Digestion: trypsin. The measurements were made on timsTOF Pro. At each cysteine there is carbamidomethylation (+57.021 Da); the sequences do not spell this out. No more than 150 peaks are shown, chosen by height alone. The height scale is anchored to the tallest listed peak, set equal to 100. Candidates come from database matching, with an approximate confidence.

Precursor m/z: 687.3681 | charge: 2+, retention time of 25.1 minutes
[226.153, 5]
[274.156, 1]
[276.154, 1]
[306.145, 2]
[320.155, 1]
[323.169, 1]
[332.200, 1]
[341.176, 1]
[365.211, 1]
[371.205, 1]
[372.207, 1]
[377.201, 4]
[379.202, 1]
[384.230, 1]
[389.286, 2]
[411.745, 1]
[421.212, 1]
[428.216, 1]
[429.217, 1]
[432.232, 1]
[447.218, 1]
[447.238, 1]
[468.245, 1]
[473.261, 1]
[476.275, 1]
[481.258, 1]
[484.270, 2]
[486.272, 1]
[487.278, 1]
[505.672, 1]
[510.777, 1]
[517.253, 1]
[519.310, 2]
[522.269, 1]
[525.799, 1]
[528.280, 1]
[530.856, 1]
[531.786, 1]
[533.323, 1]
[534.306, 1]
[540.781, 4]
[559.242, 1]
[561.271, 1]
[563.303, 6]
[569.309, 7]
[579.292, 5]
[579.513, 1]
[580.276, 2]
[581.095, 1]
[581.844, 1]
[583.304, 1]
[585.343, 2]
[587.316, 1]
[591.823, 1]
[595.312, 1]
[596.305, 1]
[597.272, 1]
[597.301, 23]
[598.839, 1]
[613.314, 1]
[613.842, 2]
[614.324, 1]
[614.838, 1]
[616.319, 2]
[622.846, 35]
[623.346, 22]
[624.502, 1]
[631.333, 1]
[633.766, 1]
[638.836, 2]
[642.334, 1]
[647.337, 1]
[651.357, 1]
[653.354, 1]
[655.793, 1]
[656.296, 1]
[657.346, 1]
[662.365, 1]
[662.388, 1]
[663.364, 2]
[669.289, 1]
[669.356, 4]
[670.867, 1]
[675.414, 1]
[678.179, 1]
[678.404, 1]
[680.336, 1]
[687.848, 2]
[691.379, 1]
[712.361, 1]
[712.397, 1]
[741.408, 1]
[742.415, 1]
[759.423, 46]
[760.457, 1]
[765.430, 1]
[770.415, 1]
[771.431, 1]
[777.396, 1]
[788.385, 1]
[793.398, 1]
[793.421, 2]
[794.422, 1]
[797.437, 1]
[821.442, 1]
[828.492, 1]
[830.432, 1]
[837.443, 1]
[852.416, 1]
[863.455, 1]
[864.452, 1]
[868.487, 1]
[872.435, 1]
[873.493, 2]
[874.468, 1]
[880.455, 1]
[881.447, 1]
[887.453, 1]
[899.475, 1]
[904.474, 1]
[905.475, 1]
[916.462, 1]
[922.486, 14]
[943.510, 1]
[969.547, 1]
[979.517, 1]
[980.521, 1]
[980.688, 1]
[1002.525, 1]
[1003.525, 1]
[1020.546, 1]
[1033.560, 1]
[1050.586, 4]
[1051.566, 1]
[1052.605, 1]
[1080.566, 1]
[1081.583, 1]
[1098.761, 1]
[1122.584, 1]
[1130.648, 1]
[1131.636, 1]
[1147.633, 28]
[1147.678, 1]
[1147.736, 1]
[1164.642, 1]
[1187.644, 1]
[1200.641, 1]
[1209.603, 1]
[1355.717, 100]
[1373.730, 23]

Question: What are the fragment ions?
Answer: int PK = 226.153 | y2 = 276.154 | b3-H2O = 306.145 | y7-H2O++ = 371.205 | y3 = 377.201 | y4 = 476.275 | int PPKY = 486.272 | int PPKY isotope = 487.278 | y9++ = 525.799 | b10-H2O++ = 540.781 | y5 = 563.303 | b5-H2O = 597.301 | int PVSVTE = 613.314 | y11-H2O++ = 613.842 | y11++ = 622.846 | y11++ isotope = 623.346 | y6 = 662.365 | b6 = 712.361 | y7-H2O = 741.408 | y7-H2O isotope = 742.415 | y7 = 759.423 | b7-H2O = 793.421 | b7-H2O isotope = 794.422 | b8-H2O = 880.455 | b8-NH3 = 881.447 | y8-H2O = 904.474 | y8-H2O isotope = 905.475 | y8 = 922.486 | b9-H2O = 979.517 | y9-NH3 = 1033.560 | y9 = 1050.586 | b10-H2O = 1080.566 | y10 = 1147.633 | b11-H2O = 1209.603 | precursor = 1373.730

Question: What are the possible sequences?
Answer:
1. EPPKYPVSVTEK	99%

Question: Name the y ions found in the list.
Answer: y2, y3, y4, y5, y6, y7, y8, y9, y10 and y11.

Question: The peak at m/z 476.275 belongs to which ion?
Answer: m/z 476.275 is labelled y4, which refers to the last 4 residues (VTEK), charge 1+.

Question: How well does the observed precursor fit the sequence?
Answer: By calculation the m/z is 687.3692, which means an error of -1.6 ppm.

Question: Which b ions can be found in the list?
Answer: b6.